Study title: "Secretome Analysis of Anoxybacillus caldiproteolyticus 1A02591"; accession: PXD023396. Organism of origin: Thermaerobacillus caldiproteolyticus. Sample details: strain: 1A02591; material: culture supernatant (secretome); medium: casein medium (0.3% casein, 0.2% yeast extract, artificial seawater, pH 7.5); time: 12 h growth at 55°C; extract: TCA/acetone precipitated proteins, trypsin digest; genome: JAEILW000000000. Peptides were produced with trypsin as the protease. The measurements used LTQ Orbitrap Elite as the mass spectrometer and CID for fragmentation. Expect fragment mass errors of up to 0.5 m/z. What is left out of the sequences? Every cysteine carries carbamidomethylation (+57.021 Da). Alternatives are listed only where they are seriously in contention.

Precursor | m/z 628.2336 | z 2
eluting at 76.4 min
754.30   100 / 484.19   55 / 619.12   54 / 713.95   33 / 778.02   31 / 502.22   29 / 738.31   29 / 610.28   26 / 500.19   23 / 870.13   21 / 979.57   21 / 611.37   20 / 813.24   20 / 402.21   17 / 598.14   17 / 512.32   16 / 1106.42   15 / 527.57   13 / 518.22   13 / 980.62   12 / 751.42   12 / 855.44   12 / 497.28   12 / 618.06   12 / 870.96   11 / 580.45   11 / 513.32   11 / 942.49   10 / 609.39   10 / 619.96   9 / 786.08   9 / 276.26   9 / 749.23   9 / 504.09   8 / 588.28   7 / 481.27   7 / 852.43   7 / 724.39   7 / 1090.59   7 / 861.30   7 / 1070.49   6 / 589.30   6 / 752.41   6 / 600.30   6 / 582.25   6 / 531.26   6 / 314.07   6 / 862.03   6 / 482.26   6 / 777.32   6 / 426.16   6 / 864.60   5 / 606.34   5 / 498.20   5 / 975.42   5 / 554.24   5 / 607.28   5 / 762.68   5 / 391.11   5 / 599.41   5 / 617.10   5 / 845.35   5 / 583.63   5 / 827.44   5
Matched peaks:
ion	m/z
y_7+	754.30
y_9+	942.49
y_11+	1070.49
b_5+	314.07
b_7+	502.22
b_8+	599.41
b_10+	861.30
b_12+	975.42
b_13+	1106.42
b_7-H2O+	484.19
prec-H2O++	619.12
Assignment: GGAGAGMPDM[+15.9949]GGMM
Confidence: 70%
Other candidates: GGAGAGMPDMGGM[+15.9949]M 25%
Protein match: Chaperonin GroEL (groEL, A0A7V9ZA54); Location: 527-540; Organism: Thermaerobacillus caldiproteolyticus; Measured neutral mass: 1254.453 Da